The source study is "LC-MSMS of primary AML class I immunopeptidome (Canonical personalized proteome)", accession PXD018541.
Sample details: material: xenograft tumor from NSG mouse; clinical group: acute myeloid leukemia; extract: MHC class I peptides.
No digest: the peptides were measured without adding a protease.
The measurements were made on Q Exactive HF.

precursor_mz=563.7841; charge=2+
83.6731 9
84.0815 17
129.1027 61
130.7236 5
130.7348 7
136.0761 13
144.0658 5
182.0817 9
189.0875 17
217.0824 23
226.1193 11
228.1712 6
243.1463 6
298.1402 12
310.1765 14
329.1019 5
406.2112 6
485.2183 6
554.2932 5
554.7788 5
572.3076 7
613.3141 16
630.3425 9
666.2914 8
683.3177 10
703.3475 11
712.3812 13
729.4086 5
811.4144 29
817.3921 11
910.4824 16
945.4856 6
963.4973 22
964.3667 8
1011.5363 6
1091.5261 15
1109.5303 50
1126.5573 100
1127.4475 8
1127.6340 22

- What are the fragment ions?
  182.08 → y1
310.18 → y2
683.32 → y5
811.41 → y6
406.21 → y6^2
910.48 → y7
1011.54 → y8
217.08 → b2
572.31 → b5
703.35 → b6
817.39 → b7
945.49 → b8
666.29 → y5-17
298.14 → b3-18
554.29 → b5-18
189.09 → a2
554.78 → precursor-18^2
1126.56 → precursor
84.08 → imm. K-17
136.08 → imm. Y

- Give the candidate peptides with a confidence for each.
  DTVKQMNKY
Match probability: 99%

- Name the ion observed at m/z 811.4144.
  m/z 811.4144 corresponds to y6, i.e. the last 6 residues (KQMNKY), charge 1+.